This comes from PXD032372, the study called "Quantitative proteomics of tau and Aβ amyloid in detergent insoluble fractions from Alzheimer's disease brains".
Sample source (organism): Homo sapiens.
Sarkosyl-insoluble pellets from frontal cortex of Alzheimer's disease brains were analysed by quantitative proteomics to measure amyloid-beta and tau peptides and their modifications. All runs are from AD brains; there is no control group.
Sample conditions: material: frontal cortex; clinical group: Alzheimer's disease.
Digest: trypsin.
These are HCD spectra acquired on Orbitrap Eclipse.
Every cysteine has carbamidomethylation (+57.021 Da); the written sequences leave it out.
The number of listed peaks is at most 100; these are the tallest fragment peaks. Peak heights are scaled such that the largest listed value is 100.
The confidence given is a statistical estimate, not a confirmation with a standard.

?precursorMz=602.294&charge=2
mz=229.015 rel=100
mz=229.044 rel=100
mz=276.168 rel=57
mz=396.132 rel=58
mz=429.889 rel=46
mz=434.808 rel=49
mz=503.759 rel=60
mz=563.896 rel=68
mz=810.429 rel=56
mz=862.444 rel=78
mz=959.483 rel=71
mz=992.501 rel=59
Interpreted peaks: y2 276.168, y8 862.444, y9 959.483
Matches: {"M(ox)PPPGGFLDTR": "high"}
Modified residues: oxidation on M1
Calculated mass: 1202.5754 Da
Bond coverage: 3 of 10
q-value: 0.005
Protein: SHC-transforming protein 3 (SHC3, Q92529)
Taxon: Homo sapiens
Precursor neutral mass: 1202.573 Da
Order not shown by the fragments: M1-P2, P4-D9, T10-R11